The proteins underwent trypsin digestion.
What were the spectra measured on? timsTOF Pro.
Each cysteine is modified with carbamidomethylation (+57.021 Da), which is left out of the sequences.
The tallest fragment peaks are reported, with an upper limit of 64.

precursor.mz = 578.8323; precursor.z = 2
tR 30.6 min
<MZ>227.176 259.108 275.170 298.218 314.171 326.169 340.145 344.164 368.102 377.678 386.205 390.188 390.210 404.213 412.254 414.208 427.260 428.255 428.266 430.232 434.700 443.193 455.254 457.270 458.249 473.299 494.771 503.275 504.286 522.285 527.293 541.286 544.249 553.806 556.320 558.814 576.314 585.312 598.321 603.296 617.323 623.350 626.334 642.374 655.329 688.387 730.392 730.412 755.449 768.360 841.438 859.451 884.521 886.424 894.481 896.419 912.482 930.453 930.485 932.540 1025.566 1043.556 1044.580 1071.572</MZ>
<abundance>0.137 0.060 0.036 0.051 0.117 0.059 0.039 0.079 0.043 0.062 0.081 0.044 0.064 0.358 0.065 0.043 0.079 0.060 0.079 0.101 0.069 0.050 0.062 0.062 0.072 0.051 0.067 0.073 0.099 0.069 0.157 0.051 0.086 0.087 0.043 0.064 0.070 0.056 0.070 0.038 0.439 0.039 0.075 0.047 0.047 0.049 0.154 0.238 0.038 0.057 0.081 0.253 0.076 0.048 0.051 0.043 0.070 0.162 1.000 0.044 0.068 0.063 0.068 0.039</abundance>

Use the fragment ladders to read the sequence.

The 2+ precursor at m/z 578.8323 corresponds to a neutral mass of 1155.650 Da.

The y ions, taken from the C-terminus, build up from water plus a proton (19.018):
y ion 404.213: +385.195 = a stretch that the mass alone does not identify
y ion 503.275: +99.062 = V
y ion 617.323: +114.048 = N
y ion 730.412: +113.089 = L/I
y ion 859.451: +129.039 = E
y ion 930.485: +71.034 = A
y ion 1043.556: +113.071 = L/I
Intact peptide (MH+) less the final y ion: 113.10 = L/I

The b ladder begins at 1.007 (a proton) and is read from the N-terminus:
b2 227.176: +226.169 = maybe L/I + L/I
b3 298.218: +71.042 = A
b4 427.260: +129.042 = E

Reading, N- to C-terminus: LLAELNV[gap 385.195] (unresolved stretches are given as masses). Leu and Ile weigh the same, so both are written L.

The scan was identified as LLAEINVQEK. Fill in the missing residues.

385.195 = QEK (calculated 385.196)
Whole peptide: calculated 1155.650 Da, measured 1155.650.

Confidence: very strong, 99%
What each peak is: 227.176 [b2] | 298.218 [b3] | 314.171 [internal LAE] | 386.205 [y3-H2O] | 404.213 [y3] | 427.260 [b4] | 430.232 [y7^2+] | 503.275 [y4] | 522.285 [y9^2+] | 617.323 [y5] | 730.412 [y6] | 841.438 [y7-H2O] | 859.451 [y7] | 912.482 [y8-H2O] | 930.485 [y8] | 1025.566 [y9-H2O] | 1043.556 [y9]